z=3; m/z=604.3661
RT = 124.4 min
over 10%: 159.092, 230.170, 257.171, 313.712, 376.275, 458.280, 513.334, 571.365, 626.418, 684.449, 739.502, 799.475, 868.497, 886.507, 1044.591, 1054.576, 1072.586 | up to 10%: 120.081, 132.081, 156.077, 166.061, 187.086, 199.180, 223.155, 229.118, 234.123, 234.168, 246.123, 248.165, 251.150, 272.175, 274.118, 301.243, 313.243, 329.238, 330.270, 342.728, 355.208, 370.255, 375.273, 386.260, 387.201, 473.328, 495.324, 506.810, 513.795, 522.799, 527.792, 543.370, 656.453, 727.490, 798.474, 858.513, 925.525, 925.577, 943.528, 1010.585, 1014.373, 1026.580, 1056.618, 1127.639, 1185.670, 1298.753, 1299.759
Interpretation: [TMT6plex]-VELLDSWILHK[TMT6plex] (almost certain)
Calculated mass: 1810.0759 Da
Mass error: +0.3 ppm
Share of listed intensity explained: 91%
Cleavages seen: 10 of 10
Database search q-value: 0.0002
Measured neutral mass: 1810.076 Da
Residues whose order the peaks leave open: none
Labelled peaks: 376.275 is y1 | 513.334 is y2 | 257.171 is y2²⁺ | 626.418 is y3 | 313.712 is y3²⁺ | 739.502 is y4 | 370.255 is y4²⁺ | 925.577 is y5 | 506.810 is y6²⁺ | 1127.639 is y7 | 329.238 is b1 | 458.280 is b2 | 571.365 is b3 | 684.449 is b4 | 799.475 is b5 | 886.507 is b6 | 1072.586 is b7 | 1185.670 is b8 | 1298.753 is b9 | 495.324 is y2-H2O | 868.497 is b6-H2O | 1054.576 is b7-H2O | 301.243 is a1 | 543.370 is a3 | 656.453 is a4 | 858.513 is a6 | 1044.591 is a7 | 223.155 is internal LH-CO | 229.118 is internal LD | 246.123 is internal SW-CO | 251.150 is internal LH | 274.118 is internal SW | 387.201 is internal SWI | 159.092 is Imm-W | 230.170 is intact tag | 1299.759 is b9 iso1

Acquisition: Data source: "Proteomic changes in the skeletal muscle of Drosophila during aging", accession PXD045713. The specimen is from Drosophila melanogaster. The enzyme used for digestion was trypsin. How were the spectra acquired? On Orbitrap Fusion, using HCD.